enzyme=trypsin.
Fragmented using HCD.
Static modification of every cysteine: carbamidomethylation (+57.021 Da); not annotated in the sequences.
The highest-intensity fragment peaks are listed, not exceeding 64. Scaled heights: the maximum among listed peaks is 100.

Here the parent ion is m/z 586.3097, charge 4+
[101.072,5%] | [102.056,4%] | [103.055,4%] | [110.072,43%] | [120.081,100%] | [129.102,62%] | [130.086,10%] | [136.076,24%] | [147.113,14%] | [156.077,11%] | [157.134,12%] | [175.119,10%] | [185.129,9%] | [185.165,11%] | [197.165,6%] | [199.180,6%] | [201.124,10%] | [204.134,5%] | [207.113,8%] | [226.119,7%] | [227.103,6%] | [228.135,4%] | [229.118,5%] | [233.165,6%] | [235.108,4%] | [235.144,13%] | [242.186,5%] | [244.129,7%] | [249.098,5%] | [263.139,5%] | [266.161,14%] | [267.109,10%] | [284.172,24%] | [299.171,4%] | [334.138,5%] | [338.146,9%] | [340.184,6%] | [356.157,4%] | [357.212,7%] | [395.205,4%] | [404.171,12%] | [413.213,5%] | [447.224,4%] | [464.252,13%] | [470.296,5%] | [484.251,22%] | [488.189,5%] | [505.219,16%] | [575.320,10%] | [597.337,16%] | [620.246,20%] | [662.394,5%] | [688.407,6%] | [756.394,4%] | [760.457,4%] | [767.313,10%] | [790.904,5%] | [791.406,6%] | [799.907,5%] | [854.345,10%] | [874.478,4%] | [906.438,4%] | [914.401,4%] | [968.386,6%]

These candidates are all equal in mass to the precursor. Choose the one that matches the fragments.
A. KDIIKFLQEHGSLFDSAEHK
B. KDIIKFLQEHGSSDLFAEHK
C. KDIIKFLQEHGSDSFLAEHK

C, KDIIKFLQEHGSDSFLAEHK. How many b and y ions match? 8 for A, 9 for B and 12 for C.

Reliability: 0.99
What each peak is:
147.113: y(1)
284.172: y(2)
413.213: y(3)
207.113: y(3)++
484.251: y(4)
597.337: y(5)
299.171: y(5)++
244.129: b(2)
357.212: b(3)
470.296: b(4)
756.394: b(13)++
799.907: b(14)++
129.102: y(1)-H2O
130.086: y(1)-NH3
266.161: y(2)-H2O
395.205: y(3)-H2O
226.119: b(2)-H2O
227.103: b(2)-NH3
340.184: b(3)-NH3
790.904: b(14)-H2O++
791.406: b(14)-NH3++
157.134: int(LA-CO)
185.129: int(LA)
201.124: int(DI-CO)
229.118: int(DI)
235.108: int(SF)
242.186: int(IK)
249.098: int(EH-H2O)
267.109: int(EH)
338.146: int(AEH)
101.072: imm. Q
102.056: imm. E
110.072: imm. H
120.081: imm. F